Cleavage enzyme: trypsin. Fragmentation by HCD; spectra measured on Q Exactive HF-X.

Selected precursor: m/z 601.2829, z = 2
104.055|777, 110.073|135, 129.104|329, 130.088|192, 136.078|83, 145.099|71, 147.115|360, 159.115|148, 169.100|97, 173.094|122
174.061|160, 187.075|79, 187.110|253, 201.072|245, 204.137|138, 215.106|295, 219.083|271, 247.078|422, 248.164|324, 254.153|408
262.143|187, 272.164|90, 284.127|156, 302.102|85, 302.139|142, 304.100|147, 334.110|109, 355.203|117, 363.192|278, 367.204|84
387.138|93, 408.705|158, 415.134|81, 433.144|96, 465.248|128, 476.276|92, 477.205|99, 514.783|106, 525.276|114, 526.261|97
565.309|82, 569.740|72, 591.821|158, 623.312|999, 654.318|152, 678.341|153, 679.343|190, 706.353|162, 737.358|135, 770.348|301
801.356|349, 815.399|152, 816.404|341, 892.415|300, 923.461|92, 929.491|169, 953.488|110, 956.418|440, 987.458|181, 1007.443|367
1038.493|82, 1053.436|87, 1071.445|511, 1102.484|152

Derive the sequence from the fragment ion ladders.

Precursor m/z 601.2829, charge 2+, neutral mass 1200.551 Da.

y series, read from the C-terminus, beginning at water plus a proton (19.018):
y1 147.115: +128.097 = K
y2 204.137: +57.022 = G
y3 367.204: +163.067 = Y
y5 525.276: +158.072 = a mass that would fit A + S, or G + T
y6 654.318: +129.042 = E
y7 801.356: +147.038 = M(+15.99)
y9 987.458: +186.102 = a mass that would fit S + V
y10 1102.484: +115.026 = D
End of the y ladder to MH+: 99.07 = V

Start at 1.007 (a proton) and follow the b series from the N-terminus:
b2 215.106: +214.099 = a mass that would fit D + V
b3 302.139: +87.033 = S

Between the cleavages of b 302.139 and y 801.356, by the precursor mass: 99.07 = V

From these steps alone: VDSVM(+15.99)E[158.072]YGK.

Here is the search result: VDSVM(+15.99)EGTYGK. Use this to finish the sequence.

158.072 Da is GT, whose residues add up to 158.069.
The peptide's calculated mass is 1200.533 Da.

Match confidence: 99%
Labelled peaks: 104.055 is imm M, 129.104 is y1-H2O+, 130.088 is y1-NH3+, 136.078 is imm Y, 147.115 is y1+, 187.110 is a2+, 204.137 is y2+, 215.106 is b2+, 284.127 is b3-H2O+, 302.139 is b3+, 334.110 is internal M(+15.99)EG, 367.204 is y3+, 525.276 is y5+, 654.318 is y6+, 737.358 is y7-CH4SO+, 801.356 is y7+, 923.461 is y9-CH4SO+, 987.458 is y9+, 1038.493 is y10-CH4SO+, 1102.484 is y10+
Probably co-isolated: MDGEM(+15.99)PYTDK (2+), giving 247.078 is b2+, 262.143 is y2+, 304.100 is b3+, 363.192 is y3+, 433.144 is b4+, 526.261 is y4+, 623.312 is y5+, 770.348 is y6+, 956.418 is y8+, 1071.445 is y9+